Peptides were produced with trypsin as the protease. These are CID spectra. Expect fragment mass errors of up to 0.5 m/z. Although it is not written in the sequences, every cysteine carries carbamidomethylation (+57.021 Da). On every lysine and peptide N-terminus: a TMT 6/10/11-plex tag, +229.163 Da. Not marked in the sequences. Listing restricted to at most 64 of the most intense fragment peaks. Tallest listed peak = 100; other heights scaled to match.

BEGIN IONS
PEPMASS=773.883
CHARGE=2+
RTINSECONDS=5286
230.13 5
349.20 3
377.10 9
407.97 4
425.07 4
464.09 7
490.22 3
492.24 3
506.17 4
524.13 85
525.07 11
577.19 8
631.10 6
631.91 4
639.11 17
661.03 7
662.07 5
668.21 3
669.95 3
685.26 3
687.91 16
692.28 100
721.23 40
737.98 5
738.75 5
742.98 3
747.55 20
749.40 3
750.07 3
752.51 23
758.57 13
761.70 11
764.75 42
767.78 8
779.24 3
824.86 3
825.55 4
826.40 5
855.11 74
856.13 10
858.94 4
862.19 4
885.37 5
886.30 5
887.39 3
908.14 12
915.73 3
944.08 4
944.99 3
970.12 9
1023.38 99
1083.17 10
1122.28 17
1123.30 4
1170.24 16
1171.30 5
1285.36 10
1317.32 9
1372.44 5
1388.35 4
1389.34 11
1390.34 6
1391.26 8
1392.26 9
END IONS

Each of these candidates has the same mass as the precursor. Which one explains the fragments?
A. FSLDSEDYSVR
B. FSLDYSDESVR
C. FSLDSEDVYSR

Answer C: FSLDSEDVYSR. b and y ion matches: 14 for A, 10 for B and 17 for C.

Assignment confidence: 0.99
Marked peaks:
425.07  y3
524.13  y4
639.11  y5
855.11  y7
970.12  y8
1083.17  y9
1170.24  y10
377.10  b1
464.09  b2
577.19  b3
692.28  b4
779.24  b5
908.14  b6
1023.38  b7
1122.28  b8
1285.36  b9
1372.44  b10
407.97  y3-NH3
506.17  y4-H2O
750.07  y6-H2O
349.20  a1
764.75  parent-H2O²⁺
525.07  y4 isotope
856.13  y7 isotope
1123.30  b8 isotope
1171.30  y10 isotope